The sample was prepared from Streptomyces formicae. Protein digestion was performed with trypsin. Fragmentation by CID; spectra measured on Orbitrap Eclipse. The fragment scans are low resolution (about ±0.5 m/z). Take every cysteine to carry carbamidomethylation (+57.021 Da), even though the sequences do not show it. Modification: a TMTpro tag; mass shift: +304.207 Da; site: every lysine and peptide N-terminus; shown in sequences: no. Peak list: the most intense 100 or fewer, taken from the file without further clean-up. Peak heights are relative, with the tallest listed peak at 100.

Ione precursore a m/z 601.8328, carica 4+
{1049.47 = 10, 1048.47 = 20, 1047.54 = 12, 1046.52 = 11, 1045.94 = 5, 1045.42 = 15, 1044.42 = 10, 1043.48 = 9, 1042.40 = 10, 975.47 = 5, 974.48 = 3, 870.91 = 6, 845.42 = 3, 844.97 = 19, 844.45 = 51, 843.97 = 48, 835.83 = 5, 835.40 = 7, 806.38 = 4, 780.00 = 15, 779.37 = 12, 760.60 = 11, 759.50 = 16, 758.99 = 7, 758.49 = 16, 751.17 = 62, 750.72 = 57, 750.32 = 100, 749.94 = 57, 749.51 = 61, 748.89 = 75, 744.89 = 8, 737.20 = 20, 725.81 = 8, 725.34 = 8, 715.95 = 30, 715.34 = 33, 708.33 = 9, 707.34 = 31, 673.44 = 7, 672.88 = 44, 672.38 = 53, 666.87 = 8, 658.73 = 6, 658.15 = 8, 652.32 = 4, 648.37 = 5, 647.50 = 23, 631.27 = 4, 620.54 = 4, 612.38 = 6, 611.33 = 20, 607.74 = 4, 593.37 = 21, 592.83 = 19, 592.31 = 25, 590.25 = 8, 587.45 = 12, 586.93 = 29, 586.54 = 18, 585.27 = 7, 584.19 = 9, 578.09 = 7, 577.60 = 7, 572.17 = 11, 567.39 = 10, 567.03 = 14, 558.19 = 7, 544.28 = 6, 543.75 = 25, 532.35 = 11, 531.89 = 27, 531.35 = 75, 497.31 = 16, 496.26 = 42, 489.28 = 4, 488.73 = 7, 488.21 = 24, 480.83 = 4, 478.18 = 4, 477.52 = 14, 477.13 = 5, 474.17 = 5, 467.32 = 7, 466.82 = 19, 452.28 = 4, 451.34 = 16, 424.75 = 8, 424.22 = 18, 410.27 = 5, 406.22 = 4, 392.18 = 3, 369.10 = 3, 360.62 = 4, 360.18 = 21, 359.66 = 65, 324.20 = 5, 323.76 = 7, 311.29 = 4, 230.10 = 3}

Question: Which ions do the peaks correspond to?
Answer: {"451.34": "y1", "647.50": "y3", "466.82": "y5^2+", "531.35": "y6^2+", "666.87": "y9^2+", "715.34": "y10^2+", "477.52": "y10^3+", "779.37": "y11^2+", "844.45": "y12^2+", "359.66": "b4^2+", "424.22": "b5^2+", "975.47": "b6", "488.21": "b6^2+", "572.17": "b8^2+", "672.38": "b10^2+", "737.20": "b11^2+", "758.49": "y4-H2O", "452.28": "y1 isotope", "648.37": "y3 isotope"}

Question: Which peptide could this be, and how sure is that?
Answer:
1. RAADEQPAAEEREPVK - 0.99